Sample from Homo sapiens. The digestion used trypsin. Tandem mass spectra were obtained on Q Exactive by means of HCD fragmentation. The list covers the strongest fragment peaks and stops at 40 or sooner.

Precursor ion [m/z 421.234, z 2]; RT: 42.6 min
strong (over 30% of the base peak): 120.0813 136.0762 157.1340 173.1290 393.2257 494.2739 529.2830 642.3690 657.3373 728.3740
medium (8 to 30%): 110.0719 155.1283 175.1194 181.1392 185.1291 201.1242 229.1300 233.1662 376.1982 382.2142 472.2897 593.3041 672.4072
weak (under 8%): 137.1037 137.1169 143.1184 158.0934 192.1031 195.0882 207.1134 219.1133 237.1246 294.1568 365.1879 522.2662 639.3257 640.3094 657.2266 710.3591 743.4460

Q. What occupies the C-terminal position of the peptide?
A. Arginine (R)

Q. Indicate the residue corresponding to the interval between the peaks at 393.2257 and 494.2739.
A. Subtraction gives 101.0482, which matches the residue mass of threonine (T) (101.0477).

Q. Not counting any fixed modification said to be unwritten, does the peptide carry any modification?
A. No.

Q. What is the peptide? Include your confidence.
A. IAYTFAR
Confidence in the match: secure

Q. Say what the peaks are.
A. 657.3373 y5+, 728.3740 y6+, 136.0762 immonium Y, 157.1340 a2+, 393.2257 y3+, 494.2739 y4+, 120.0813 immonium F, 185.1291 b2+, 175.1194 y1+, 229.1300 y2-NH3+, 376.1982 y3-NH3+, 639.3257 y5-H2O+, 158.0934 y1-NH3+, 710.3591 y6-H2O+, 640.3094 y5-NH3+, 219.1133 internal-FA